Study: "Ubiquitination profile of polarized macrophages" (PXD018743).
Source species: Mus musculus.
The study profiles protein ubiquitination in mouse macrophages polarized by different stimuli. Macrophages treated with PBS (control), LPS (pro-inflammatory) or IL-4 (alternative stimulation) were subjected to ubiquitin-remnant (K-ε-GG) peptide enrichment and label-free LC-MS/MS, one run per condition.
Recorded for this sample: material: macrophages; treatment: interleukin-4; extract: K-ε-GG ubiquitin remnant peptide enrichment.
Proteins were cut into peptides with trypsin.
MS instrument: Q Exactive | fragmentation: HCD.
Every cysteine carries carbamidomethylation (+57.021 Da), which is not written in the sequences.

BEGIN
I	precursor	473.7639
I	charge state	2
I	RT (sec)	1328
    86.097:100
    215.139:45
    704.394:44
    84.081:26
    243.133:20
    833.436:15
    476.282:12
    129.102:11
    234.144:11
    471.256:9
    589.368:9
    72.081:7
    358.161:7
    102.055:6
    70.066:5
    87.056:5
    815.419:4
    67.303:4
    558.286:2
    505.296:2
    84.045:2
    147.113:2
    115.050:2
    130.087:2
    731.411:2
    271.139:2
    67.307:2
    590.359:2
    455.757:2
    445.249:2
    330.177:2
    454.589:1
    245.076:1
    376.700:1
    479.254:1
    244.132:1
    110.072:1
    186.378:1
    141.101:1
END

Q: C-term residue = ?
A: K = lysine.

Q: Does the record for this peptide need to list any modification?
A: Yes, list a diglycine remnant of ubiquitin on K5.

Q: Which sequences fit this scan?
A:
* LEDLK[GG]SK [fairly confident, 95%]

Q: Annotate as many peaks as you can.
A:
86.097 → imm(L/I)
215.139 → a2
704.394 → y5
84.081 → imm(K-NH3)
243.133 → b2
833.436 → y6
476.282 → y3
129.102 → y1-H2O
234.144 → y2
471.256 → int(DLK[GG])
589.368 → y4
358.161 → b3
102.055 → imm(E)
815.419 → y6-H2O
558.286 → int(DLK[GG]S)
84.045 → imm(E-H2O)
147.113 → y1
130.087 → y1-NH3
330.177 → int(K[GG]S)
245.076 → int(ED)